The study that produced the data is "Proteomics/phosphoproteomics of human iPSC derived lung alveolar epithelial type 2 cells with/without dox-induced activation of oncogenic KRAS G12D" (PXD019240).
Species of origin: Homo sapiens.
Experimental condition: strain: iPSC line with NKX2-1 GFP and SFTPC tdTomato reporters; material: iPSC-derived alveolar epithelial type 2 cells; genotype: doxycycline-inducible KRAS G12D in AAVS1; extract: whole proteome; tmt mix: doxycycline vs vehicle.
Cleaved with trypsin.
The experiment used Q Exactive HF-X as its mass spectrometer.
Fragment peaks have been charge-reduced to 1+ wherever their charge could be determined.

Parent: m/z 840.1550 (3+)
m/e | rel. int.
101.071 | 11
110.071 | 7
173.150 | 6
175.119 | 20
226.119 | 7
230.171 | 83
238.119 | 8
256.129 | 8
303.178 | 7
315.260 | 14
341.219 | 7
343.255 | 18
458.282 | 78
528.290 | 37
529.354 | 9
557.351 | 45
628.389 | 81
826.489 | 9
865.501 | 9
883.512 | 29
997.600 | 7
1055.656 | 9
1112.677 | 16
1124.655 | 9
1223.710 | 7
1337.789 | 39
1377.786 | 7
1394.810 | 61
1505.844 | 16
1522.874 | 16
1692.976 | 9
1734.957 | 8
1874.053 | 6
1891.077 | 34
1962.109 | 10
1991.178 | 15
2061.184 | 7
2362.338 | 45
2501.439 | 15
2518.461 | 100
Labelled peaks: 175.119 y1 +R; 303.178 y3 +GA; 528.290 y5 +PQ; 1055.656 y8 +GLK[TMT6plex]; 1112.677 y9 +G; 1337.789 y11 +PQ; 1394.810 y12 +G; 1522.874 y13 +Q; 1692.976 y15 +GL; 1891.077 y17 +PT; 1962.109 y18 +A; 2061.184 y19 +V; 343.255 b1 +[TMT6plex]-L; 458.282 b2 +D; 557.351 b3 +V; 628.389 b4 +A; 826.489 b6 +PT; 883.512 b7 +G; 1124.655 b9 +LQ; 1991.178 b16; 1223.710 y10-NH3; 1377.786 y12-NH3; 1505.844 y13-NH3; 1874.053 y17-NH3; 865.501 b7-H2O; 315.260 a1; 529.354 a3; 2518.461 parent; 226.119 int. PQ; 238.119 int. PTG-H2O; 256.129 int. PTG; 101.071 imm(Q); 230.171 cleaved tag
Likeliest peptide: [TMT6plex]-LDVAPTGLQGPQGGLK[TMT6plex]PQGAR, secure, 99%
Modified residues: a TMT 6/10/11-plex tag on the N-terminus and a TMT 6/10/11-plex tag on K16
Calculated mass: 2517.4433 Da
Organism: Homo sapiens
Measured neutral mass: 2517.443 Da
Residues the ladder does not order: P5-T6, P11-Q12, G14-K16, P17-Q18, G19-A20